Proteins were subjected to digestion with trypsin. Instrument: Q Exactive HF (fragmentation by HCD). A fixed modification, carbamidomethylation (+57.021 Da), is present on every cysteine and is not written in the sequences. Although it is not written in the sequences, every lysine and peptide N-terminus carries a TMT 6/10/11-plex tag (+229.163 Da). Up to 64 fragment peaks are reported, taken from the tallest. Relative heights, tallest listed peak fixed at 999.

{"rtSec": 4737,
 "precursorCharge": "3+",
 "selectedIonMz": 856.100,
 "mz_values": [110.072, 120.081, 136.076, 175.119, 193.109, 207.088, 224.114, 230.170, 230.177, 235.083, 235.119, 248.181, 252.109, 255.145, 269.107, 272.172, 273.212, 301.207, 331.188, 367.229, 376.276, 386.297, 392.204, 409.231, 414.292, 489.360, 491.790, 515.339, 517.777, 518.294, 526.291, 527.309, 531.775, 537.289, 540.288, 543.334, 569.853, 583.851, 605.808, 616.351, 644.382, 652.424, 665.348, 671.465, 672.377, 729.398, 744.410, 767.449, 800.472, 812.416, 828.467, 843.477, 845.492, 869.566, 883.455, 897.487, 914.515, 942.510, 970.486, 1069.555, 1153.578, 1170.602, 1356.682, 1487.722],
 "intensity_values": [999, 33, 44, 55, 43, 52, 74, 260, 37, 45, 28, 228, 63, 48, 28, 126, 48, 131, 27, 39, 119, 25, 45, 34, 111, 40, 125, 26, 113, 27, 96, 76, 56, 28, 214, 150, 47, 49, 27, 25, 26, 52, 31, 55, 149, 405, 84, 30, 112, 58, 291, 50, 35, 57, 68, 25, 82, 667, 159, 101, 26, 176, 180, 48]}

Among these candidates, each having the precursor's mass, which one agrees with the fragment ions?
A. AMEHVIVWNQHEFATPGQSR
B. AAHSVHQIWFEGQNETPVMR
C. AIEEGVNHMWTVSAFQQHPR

C, that is, AIEEGVNHMWTVSAFQQHPR.

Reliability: 99%
Interpreted peaks: 175.12: y(1), 272.17: y(2), 409.23: y(3), 537.29: y(4), 665.35: y(5), 812.42: y(6), 883.46: y(7), 970.49: y(8), 1069.56: y(9), 1170.60: y(10), 1356.68: y(11), 1487.72: y(12), 301.21: b(1), 414.29: b(2), 543.33: b(3), 672.38: b(4), 729.40: b(5), 828.47: b(6), 942.51: b(7), 540.29: b(8)++, 605.81: b(9)++, 255.15: y(2)-NH3, 392.20: y(3)-NH3, 1153.58: y(10)-NH3, 531.78: b(8)-NH3++, 273.21: a(1), 386.30: a(2), 515.34: a(3), 644.38: a(4), 800.47: a(6), 914.52: a(7), 224.11: internal-NH-CO, 235.12: internal-HP, 252.11: internal-NH, 269.11: internal-HM, 110.07: H immonium, 120.08: F immonium, 230.17: whole tag